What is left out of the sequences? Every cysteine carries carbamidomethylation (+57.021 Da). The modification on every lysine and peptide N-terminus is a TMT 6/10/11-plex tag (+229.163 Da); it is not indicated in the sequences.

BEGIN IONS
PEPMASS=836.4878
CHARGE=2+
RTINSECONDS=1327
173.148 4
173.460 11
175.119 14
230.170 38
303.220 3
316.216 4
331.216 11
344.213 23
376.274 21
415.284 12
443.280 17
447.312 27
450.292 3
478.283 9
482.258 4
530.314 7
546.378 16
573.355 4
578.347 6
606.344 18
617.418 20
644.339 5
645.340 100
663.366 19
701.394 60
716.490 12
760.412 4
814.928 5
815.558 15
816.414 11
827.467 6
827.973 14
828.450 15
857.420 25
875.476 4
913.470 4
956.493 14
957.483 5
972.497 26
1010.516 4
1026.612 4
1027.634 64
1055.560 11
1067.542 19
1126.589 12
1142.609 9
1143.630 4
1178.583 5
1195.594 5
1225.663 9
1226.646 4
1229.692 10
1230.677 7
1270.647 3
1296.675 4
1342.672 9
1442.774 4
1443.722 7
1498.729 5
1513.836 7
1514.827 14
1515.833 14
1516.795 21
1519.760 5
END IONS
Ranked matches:
1) NVSDPDVVAVAK, high, 99%
Elemental formula: C68[13C]8H128N16[15N]2O23
Monoisotopic mass: 1670.9609 Da
Error: +0.1 ppm
Cleavages seen: 10 of 11
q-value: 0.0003
Neutral mass: 1670.961 Da
Residues the ladder does not order: P5-D6
Explained peaks:
* 230.170 = cleaved tag
* 316.216 = a1
* 344.213 = b1
* 376.274 = y1
* 415.284 = a2
* 443.280 = b2
* 447.312 = y2
* 482.258 = int PDVVA
* 530.314 = b3
* 546.378 = y3
* 606.344 = y10-H2O^2
* 617.418 = y4
* 645.340 = b4
* 716.490 = y5
* 815.558 = y6
* 827.973 = p-NH3^2
* 857.420 = b6
* 956.493 = b7
* 1027.634 = y8
* 1055.560 = b8
* 1126.589 = b9
* 1225.663 = b10
* 1229.692 = y10

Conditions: Sample source (organism): Arabidopsis thaliana. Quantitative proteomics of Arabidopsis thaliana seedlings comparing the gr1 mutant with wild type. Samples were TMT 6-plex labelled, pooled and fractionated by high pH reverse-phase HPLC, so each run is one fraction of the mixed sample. The proteins had been digested by trypsin. Precursors were fragmented using HCD; instrument: Q Exactive.